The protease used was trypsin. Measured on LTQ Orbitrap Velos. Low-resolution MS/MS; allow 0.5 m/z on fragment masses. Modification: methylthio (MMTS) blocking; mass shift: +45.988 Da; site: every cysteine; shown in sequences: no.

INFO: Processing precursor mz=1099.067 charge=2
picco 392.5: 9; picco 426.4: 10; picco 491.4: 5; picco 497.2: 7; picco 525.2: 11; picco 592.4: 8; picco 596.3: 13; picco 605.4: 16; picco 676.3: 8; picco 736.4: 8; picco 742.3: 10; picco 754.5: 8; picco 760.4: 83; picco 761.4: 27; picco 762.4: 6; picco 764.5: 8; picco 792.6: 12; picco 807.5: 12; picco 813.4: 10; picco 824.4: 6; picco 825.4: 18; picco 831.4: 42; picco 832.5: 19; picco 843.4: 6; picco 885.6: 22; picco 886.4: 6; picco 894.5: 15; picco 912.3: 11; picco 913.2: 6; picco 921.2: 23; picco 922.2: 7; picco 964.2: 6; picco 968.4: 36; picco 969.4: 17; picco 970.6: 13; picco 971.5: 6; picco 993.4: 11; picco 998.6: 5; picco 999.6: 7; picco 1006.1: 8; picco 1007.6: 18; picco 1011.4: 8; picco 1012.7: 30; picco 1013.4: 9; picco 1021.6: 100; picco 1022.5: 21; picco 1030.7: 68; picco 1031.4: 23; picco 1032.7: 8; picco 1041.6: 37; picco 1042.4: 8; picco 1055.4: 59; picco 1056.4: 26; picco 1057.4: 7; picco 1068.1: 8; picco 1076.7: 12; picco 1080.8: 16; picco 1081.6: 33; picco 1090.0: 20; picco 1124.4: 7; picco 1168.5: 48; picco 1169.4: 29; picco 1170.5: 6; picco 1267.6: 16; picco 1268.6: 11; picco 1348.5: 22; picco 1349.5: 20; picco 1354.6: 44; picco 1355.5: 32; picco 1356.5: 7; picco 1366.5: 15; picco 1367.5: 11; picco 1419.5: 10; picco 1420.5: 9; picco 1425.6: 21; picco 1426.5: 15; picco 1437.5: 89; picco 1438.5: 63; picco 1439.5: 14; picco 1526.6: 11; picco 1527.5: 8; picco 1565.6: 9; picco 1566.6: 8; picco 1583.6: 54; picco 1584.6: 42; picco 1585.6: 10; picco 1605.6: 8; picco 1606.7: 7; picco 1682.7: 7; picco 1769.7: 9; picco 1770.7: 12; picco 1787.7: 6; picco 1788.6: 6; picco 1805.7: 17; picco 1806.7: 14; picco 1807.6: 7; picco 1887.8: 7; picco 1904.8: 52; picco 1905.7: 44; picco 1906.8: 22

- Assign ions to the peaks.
  1021.6 [b22^2], 1437.5 [b16], 760.4 [y7], 1438.5 [b16+i], 1055.4 [y10], 1583.6 [y16], 1904.8 [b21], 1168.5 [y11], 1354.6 [y13], 1905.7 [b21+i], 831.4 [y8], 1584.6 [y16+i], 1041.6 [y22^2], 968.4 [y9], 1355.5 [y13+i], 1169.4 [y11+i], 761.4 [y7+i], 1056.4 [y10+i], 921.2 [y19^2], 885.6 [y18^2], 1348.5 [b15-H2O], 1425.6 [y14], 1090.0 [prec-H2O^2], 1349.5 [b15-H2O+i], 832.5 [y8+i], 825.4 [b10-H2O], 969.4 [y9+i], 1805.7 [b20], 1267.6 [y12], 1366.5 [b15], 1426.5 [y14+i], 1806.7 [b20+i], 596.3 [b7-H2O], 792.6 [y16^2], 1770.7 [y18+i], 912.3 [b11-H2O], 1526.6 [y15], 1367.5 [b15+i], 1268.6 [y12+i], 742.3 [y7-H2O], 1419.5 [b16-H2O], 1565.6 [y16-H2O], 1769.7 [y18], 1420.5 [b16-H2O+i], 1006.1 [y21^2], 1605.6 [b18], 1011.4 [b12-H2O], 1527.5 [y15+i], 1566.6 [y16-H2O+i], 592.4 [y5], 1124.4 [b13-H2O], 1606.7 [b18+i], 497.2 [b6-H2O], 1682.7 [y17], 843.4 [b10], 913.2 [b11-H2O+i], 1787.7 [b20-H2O], 1788.6 [b20-H2O+i]

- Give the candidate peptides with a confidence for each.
  DAAVASVGTASVLSHAPATVVHH (confident)

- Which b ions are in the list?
  b10, b15, b16, b18, b20, b21 and b22.

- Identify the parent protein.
  Cuticle protein (BEMITA_LOCUS4199, A0A9P0A5W6), residues 221 to 243.

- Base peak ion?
  The identity of the m/z 1021.6 peak is b22^2: the first 22 residues (DAAVASVGTASVLSHAPATVVH), charge 2+.